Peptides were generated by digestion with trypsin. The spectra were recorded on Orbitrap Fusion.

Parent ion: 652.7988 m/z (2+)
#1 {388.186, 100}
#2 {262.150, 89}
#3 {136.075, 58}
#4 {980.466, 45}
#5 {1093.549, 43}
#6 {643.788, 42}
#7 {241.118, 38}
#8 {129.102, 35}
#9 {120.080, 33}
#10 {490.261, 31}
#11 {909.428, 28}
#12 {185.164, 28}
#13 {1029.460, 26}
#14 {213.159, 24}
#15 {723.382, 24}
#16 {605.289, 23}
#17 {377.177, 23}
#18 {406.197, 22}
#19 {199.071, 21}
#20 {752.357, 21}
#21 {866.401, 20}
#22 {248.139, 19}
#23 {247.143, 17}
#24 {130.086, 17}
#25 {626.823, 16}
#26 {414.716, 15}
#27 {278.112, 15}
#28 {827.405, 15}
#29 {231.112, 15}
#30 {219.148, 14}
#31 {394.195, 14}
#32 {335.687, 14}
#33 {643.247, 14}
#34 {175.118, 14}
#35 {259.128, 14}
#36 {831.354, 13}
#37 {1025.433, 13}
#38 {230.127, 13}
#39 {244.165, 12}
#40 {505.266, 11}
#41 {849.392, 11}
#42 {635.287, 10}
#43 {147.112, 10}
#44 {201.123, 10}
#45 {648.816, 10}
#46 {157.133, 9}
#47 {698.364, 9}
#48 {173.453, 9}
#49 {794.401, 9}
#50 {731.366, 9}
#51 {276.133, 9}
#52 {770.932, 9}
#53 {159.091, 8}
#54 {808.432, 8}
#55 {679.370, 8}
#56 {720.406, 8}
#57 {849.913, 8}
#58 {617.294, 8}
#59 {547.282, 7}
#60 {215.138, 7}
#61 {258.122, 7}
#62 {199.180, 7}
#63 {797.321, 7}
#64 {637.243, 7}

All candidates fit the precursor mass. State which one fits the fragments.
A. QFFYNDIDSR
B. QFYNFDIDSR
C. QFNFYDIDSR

B

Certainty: 0.99
Annotation:
y1 175.118
y2 262.150
y3 377.177
y4 490.261
y5 605.289
y6 752.357
y7 866.401
y8 1029.460
b2 276.133
b2-H2O 258.122
b6-H2O 797.321
b8-H2O 1025.433
a2 248.139
precursor-H2O 2+ 643.788
imm F 120.080
imm Y 136.075